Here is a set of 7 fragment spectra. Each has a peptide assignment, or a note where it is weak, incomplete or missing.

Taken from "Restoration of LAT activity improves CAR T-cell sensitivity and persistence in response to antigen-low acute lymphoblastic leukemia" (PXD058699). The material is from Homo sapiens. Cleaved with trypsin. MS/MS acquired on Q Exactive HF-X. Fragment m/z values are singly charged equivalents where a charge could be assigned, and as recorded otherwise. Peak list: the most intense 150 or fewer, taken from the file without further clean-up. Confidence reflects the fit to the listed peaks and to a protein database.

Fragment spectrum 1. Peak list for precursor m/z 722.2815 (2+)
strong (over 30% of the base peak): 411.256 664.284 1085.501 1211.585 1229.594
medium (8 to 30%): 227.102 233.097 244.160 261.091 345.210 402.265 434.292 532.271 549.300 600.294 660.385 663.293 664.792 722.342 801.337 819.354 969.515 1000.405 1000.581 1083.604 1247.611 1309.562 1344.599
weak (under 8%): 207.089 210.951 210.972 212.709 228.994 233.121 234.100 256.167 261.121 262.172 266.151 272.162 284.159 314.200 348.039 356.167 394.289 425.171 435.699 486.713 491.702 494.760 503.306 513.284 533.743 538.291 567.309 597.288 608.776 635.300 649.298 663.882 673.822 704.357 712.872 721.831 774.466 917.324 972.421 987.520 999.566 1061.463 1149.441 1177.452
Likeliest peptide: EMLS[Phospho]THSS[Phospho]PYK[Label:2H(4)]
Estimated confidence: low, 45%
Other possibilities: EMLS[Phospho]THS[Phospho]SPYK[Label:2H(4)] (very low, 30%); EMLST[Phospho]HSS[Phospho]PYK[Label:2H(4)] (very low, 15%); EMLST[Phospho]HS[Phospho]SPYK[Label:2H(4)] (very low, 10%)
Localization is not certain.
Species: Homo sapiens
Interpreted peaks under the best match: y3 (411.26), y9-H3PO4 (1085.50), a2 (233.10), b2 (261.09), y5-H3PO4 (567.31), y10-H3PO4^2 (608.78), y8-H3PO4 (972.42), y8-H3PO4^2 (486.71), y2 (314.20), y6-H3PO4 (704.36), b3-H2O (356.17), y5-H3PO4^2 (284.16), a2+i (234.10)

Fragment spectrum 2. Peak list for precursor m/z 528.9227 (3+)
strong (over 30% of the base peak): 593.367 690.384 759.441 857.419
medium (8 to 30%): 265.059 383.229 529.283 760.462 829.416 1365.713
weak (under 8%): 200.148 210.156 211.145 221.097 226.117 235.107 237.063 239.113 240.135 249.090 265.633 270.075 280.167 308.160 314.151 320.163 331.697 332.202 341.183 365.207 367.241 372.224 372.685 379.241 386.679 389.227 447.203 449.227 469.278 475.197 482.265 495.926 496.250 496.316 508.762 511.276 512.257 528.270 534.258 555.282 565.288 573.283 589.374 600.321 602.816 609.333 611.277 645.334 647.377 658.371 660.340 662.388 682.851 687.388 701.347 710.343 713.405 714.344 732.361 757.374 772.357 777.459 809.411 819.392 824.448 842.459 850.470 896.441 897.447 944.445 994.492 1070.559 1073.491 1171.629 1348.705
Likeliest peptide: LS[Phospho]VK[Label:2H(4)]EDPSYDSVR[Label:13C(6)]
Estimated confidence: high, 90%
Bond coverage: 7 of 12
Species: Homo sapiens
Interpreted peaks: y7 (829.42), y4 (482.27), y5 (645.33), y6 (732.36), y3 (367.24), b6-H3PO4 (658.37), y8 (944.45), y6-H2O (714.34), y9 (1073.49), b8-H3PO4 (842.46)

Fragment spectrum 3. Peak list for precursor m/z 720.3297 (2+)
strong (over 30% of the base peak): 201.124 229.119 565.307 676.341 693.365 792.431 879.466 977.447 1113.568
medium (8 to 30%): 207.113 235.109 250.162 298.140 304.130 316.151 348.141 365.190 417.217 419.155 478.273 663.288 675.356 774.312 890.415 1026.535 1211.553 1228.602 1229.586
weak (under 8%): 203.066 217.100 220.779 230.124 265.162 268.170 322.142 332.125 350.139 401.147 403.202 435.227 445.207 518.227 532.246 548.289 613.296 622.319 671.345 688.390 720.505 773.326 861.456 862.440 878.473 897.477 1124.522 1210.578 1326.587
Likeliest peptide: IDSFSVQSLDS[Phospho]R[Label:13C(6)]
Estimated confidence: very high, 99%
Bond coverage: 7 of 11
Species: Homo sapiens
Interpreted peaks: y8-H3PO4 (879.47), y5-H3PO4 (565.31), y10-H3PO4 (1113.57), b2 (229.12), y6-H3PO4 (693.37), y7-H3PO4 (792.43), y8 (977.45), a2 (201.12), b3-H2O (298.14), y11-H3PO4 (1228.60), y6-NH3 (774.31), SF-CO internal (207.11), y9-H3PO4 (1026.54), b3 (316.15), y5 (663.29), y7 (890.42), y2 (348.14), y3-H3PO4 (365.19), y10 (1211.55), SFS-H2O internal (304.13), y2-H3PO4 (250.16), SF internal (235.11), y4-H3PO4 (478.27), DSF-H2O internal (332.13), y11 (1326.59), y6-H2O (773.33), b4-H2O (445.21), SFS internal (322.14), y9 (1124.52), b5-H2O (532.25), DSF internal (350.14), SF-H2O internal (217.10), b2+i (230.12), p-H3PO4^2 (671.35)

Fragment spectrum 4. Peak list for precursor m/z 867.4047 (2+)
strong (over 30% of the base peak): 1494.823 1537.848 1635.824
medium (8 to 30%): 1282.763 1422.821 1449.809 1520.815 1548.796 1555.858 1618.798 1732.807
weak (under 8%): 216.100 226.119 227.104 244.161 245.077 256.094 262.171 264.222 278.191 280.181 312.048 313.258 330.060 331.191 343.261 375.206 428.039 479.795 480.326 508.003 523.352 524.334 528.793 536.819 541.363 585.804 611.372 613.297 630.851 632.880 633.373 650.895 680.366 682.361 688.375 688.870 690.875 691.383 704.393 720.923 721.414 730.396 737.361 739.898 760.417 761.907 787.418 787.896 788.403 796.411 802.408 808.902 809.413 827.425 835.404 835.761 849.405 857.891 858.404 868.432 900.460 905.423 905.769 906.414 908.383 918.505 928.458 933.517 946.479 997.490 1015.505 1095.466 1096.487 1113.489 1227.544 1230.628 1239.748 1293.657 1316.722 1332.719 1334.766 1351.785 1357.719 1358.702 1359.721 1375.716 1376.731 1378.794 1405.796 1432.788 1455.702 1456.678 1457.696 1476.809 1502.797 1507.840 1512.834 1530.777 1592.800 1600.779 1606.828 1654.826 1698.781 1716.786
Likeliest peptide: DAS[Phospho]PINR[Label:13C(6)]WS[Phospho]PTR[Label:13C(6)]R[Label:13C(6)]
Estimated confidence: low, 45%
Other possibilities: DAS[Phospho]PINR[Label:13C(6)]WSPT[Phospho]R[Label:13C(6)]R[Label:13C(6)] (very low, 20%)
Localization is not certain.
Interpreted peaks under the best match: y12-H3PO4 (1520.82), y12 (1618.80), y10-H3PO4 (1282.76), y10^2 (690.88), y12-H2O (1600.78), y4 (541.36), p-H2O^2 (858.40), y4-H2O (523.35), y10-NH3^2 (682.36), b12-H3PO4 (1455.70), y8^2 (585.80), y8-H3PO4^2 (536.82), y7-H3PO4^2 (479.80), b9-H3PO4 (1095.47), y7^2 (528.79), b8-H3PO4 (928.46), y2 (343.26), y4-NH3 (524.33), b3-H3PO4 (256.09)

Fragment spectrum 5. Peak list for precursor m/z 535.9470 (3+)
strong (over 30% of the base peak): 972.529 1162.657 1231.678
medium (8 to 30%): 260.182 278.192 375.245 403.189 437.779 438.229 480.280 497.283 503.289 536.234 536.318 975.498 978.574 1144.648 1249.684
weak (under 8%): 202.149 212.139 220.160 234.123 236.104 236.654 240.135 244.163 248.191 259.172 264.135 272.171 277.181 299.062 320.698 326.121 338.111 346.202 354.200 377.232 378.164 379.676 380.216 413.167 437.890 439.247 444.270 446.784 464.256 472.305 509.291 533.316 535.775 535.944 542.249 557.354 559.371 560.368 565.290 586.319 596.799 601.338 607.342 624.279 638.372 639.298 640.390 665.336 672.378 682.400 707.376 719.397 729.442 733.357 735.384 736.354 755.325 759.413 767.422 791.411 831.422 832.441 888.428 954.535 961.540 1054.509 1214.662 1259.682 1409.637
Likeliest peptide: GSK[Label:2H(4)]S[Phospho]PSPR[Label:13C(6)]PNMPVR[Label:13C(6)]
Estimated confidence: low, 55%
Interpreted peaks: y10 (1162.66), y11-H3PO4 (1231.68), y8 (978.57), PR[Label:13C(6)] internal (260.18), p-H3PO4^3 (503.29), y10-H2O (1144.65), y6 (719.40), b4-H3PO4 (346.20), PSPR[Label:13C(6)] internal (444.27), b3-H2O (259.17), SK[Label:2H(4)] internal (220.16), SK[Label:2H(4)]-H2O internal (202.15), b3 (277.18), y12-H3PO4^2 (682.40), y11^2 (665.34), y8-NH3 (961.54)

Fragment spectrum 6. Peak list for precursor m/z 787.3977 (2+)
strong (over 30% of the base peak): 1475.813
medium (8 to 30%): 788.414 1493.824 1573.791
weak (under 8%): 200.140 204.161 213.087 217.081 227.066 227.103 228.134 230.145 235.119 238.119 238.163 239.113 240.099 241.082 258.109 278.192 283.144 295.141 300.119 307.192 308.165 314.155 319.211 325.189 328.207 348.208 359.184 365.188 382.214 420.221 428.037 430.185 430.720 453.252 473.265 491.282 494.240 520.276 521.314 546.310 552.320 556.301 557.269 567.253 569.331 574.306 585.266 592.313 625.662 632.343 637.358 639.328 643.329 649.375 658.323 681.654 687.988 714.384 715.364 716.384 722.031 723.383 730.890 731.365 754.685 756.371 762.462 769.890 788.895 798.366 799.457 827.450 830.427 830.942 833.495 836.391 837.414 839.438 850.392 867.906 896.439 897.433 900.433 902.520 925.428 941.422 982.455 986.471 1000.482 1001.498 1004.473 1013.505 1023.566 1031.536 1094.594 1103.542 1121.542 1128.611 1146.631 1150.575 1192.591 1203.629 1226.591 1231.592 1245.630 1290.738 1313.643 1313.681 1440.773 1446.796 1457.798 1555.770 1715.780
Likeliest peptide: GQR[Label:13C(6)]PES[Phospho]ALPVAGSGR[Label:13C(6)]
Estimated confidence: high, 90%
Bond coverage: 9 of 14
Species: Homo sapiens
Interpreted peaks: p (1573.79), y12-H3PO4 (1128.61), y7 (649.38), b3 (348.21), b8-H3PO4 (827.45), y9 (833.50), b6-H3PO4 (643.33), b5 (574.31), b8 (925.43), y12 (1226.59), y10-H3PO4 (902.52), b9-H2O (1004.47), b12-H2O (1231.59), y4 (382.21), y5 (453.25), y8 (762.46), b10-H2O (1103.54), y7-NH3 (632.34), b10-H3PO4 (1023.57), a8 (897.43), y13-H3PO4 (1290.74), y2 (238.16), a5 (546.31), b10 (1121.54), b11 (1192.59), y6 (552.32), y4-NH3 (365.19), y3-NH3 (308.17)

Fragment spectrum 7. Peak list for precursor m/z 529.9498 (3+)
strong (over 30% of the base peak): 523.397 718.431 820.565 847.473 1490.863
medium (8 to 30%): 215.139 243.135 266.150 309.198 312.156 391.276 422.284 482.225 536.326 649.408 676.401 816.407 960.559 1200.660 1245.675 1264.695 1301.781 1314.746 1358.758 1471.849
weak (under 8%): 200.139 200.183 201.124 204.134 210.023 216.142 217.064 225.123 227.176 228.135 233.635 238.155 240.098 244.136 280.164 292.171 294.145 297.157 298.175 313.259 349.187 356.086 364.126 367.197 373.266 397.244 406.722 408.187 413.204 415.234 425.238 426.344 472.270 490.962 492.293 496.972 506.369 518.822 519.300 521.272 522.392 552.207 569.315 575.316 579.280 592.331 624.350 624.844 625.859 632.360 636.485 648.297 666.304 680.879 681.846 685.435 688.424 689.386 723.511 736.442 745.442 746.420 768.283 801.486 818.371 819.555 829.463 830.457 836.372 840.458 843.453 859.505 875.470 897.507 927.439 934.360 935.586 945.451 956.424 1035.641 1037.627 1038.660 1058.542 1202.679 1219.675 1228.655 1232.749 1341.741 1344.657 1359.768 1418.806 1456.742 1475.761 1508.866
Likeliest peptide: STS[Phospho]PVTDPSIPIR[Label:13C(6)]K[Label:2H(4)]
Estimated confidence: low, 50%
Other possibilities: S[Phospho]TSPVTDPSIPIR[Label:13C(6)]K[Label:2H(4)] (very low, 35%); ST[Phospho]SPVTDPSIPIR[Label:13C(6)]K[Label:2H(4)] (very low, 10%)
Localization is not certain.
Species: Homo sapiens
Interpreted peaks under the best match: y4 (523.40), y7 (820.57), y12-H3PO4 (1301.78), y6 (723.51), PVTD internal (413.20), y11 (1232.75), y5 (636.49), b7 (768.28), y9^2 (518.82), PVT-H2O internal (280.16), y4-NH3 (506.37), y3 (426.34), PVT internal (298.18), y8 (935.59), b5 (552.21), b3 (356.09), y2 (313.26), PIR[Label:13C(6)] internal (373.27), S[Phospho]PV internal (364.13), b9-H2O (934.36)